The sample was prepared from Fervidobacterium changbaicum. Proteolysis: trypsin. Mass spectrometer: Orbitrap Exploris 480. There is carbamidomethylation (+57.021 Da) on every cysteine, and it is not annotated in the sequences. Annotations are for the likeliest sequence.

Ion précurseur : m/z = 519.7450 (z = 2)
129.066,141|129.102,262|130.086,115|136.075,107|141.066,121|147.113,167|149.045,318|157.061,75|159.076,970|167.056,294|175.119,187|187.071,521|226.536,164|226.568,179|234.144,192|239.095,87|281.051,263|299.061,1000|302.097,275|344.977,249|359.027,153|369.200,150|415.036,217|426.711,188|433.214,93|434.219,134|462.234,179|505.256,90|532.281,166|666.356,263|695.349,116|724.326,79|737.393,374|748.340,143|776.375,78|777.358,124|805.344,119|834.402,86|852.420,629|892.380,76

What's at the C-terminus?
Lysine, symbol K.

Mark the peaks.
129.102 y1-H2O+, 130.086 y1-NH3+, 147.113 y1+, 159.076 a2+, 187.071 b2+, 234.144 y2+, 302.097 b3+, 369.200 y6++, 426.711 y7++, 462.234 y8++, 666.356 y5+, 737.393 y6+, 805.344 b7+, 834.402 y7-H2O+, 852.420 y7+, 892.380 b8+

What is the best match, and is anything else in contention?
{"DADAFRESK": "99%"}

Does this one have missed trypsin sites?
1 in total, after R6.

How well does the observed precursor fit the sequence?
By calculation the m/z is 519.7462, which means an error of -2.3 ppm.

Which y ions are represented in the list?
y1, y2, y5, y6, y7 and y8.

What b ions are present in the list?
b2, b3, b7 and b8.